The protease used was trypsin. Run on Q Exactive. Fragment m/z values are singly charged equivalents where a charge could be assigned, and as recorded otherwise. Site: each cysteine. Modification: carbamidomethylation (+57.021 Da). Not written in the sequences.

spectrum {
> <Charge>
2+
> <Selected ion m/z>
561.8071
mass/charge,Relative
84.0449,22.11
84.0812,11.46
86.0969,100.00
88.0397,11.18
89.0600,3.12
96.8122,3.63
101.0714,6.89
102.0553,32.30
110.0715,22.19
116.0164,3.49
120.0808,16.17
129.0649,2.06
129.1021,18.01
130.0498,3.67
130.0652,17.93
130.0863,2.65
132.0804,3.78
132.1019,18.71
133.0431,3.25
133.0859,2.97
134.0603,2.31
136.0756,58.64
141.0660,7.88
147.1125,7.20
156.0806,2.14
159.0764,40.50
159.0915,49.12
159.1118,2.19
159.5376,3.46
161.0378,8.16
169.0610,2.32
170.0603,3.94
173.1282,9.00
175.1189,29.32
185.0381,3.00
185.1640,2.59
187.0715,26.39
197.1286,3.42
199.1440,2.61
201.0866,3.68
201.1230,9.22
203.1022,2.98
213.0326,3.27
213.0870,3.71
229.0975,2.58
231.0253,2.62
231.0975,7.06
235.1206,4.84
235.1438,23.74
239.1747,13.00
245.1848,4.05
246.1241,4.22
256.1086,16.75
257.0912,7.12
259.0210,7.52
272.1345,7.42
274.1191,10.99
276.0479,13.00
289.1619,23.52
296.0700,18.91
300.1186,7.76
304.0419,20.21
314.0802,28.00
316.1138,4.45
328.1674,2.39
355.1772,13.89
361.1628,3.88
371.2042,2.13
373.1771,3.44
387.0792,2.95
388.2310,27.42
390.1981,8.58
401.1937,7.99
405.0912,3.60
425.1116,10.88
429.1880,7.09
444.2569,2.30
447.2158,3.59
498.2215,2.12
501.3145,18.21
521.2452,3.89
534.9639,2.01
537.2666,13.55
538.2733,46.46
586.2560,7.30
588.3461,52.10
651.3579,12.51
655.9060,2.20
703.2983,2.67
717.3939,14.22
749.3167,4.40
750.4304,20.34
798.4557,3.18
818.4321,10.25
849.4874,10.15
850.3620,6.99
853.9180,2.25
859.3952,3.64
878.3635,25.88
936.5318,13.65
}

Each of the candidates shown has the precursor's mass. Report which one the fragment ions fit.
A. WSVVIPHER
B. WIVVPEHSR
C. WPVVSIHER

Answer: A

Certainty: firm
Marked peaks: y1 = 175.1189; y4 = 538.2733; y5 = 651.3579; y6 = 750.4304; y7 = 849.4874; y8 = 936.5318; b2 = 274.1191; y4-NH3 = 521.2452; b2-H2O = 256.1086; b3-H2O = 355.1772; a2 = 246.1241; imm E-H2O = 84.0449; imm L/I = 86.0969; imm E = 102.0553; imm H = 110.0715; imm W = 159.0915